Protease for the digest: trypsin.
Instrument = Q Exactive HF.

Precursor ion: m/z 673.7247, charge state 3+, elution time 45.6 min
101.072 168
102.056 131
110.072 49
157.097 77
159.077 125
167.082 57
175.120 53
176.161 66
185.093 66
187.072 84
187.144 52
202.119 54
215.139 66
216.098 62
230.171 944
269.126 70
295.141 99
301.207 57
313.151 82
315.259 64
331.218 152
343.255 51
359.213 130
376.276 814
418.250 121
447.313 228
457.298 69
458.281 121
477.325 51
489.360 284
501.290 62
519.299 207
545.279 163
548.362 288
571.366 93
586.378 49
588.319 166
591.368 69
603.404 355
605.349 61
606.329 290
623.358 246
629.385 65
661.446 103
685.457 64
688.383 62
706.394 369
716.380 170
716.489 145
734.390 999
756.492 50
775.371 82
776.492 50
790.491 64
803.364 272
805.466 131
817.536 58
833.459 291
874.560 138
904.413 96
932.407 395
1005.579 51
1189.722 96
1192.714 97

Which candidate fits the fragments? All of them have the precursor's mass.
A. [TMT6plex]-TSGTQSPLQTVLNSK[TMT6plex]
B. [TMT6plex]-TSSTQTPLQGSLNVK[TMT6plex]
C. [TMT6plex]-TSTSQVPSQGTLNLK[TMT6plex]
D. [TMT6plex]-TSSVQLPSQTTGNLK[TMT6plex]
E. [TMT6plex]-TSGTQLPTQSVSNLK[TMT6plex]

Answer: C ([TMT6plex]-TSTSQVPSQGTLNLK[TMT6plex]). Matched fragment ions of the b and y series: 3 for A, 5 for B, 12 for C, 5 for D and 5 for E.

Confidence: very high, 99%
Peak identities: 101.072: Imm-Q, 157.097: internal-PS-CO, 159.077: internal-GT, 167.082: internal-PS-H2O, 185.093: internal-PS, 187.144: internal-TL-CO, 215.139: internal-TL, 216.098: internal-SQ, 230.171: cleaved tag, 295.141: internal-PSQ-H2O, 313.151: internal-PSQ, 331.218: b1, 376.276: y1, 418.250: b2, 489.360: y2, 501.290: b3-H2O, 519.299: b3, 586.378: y3-NH3, 588.319: b4-H2O, 603.404: y3, 606.329: b4, 706.394: a5, 716.380: b5-H2O, 716.489: y4, 734.390: b5, 805.466: a6, 817.536: y5, 833.459: b6, 874.560: y6